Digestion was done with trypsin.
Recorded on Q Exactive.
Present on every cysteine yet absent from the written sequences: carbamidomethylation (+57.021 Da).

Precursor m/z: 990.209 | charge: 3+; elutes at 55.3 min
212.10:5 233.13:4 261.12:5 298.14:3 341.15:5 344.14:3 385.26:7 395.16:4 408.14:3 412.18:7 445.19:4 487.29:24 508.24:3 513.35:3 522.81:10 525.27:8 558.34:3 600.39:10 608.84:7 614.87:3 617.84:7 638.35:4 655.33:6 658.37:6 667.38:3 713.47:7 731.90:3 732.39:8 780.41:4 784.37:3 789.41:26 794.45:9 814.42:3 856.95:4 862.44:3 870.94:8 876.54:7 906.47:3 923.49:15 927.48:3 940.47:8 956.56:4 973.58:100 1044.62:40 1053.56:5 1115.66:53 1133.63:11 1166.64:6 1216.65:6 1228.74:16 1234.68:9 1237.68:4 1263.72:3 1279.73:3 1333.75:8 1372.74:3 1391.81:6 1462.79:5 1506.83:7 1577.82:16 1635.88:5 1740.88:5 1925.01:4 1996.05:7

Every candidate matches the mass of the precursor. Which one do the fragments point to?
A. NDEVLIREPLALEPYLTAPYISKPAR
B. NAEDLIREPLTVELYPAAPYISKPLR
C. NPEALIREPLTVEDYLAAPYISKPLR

Answer C: NPEALIREPLTVEDYLAAPYISKPLR. Tally of matched b and y ions: 1 for A, 14 for B and 37 for C.

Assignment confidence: secure
Explained peaks: 212.10: b2, 233.13: int. PY-CO, 261.12: int. PY, 298.14: int. PEA, 341.15: b3, 344.14: int. VED, 385.26: y3, 395.16: b4-NH3, 408.14: int. EDY, 412.18: b4, 487.29: y8²⁺, 508.24: b5-NH3, 513.35: y4, 522.81: y9²⁺, 525.27: b5, 558.34: y10²⁺, 600.39: y5, 608.84: b11-H2O²⁺, 614.87: y11²⁺, 617.84: b11²⁺, 638.35: b6, 655.33: int. PLTVED, 658.37: b12-H2O²⁺, 667.38: b12²⁺, 713.47: y6, 731.90: b13²⁺, 780.41: b14-H2O²⁺, 789.41: b14²⁺, 794.45: b7, 862.44: b15-NH3²⁺, 870.94: b15²⁺, 876.54: y7, 906.47: b8-NH3, 923.49: b8, 927.48: b16²⁺, 956.56: y8-NH3, 973.58: y8, 1044.62: y9, 1115.66: y10, 1133.63: b10, 1228.74: y11, 1234.68: b11, 1333.75: b12, 1391.81: y12, 1462.79: b13, 1506.83: y13, 1577.82: b14, 1635.88: y14, 1740.88: b15, 1925.01: b17, 1996.05: b18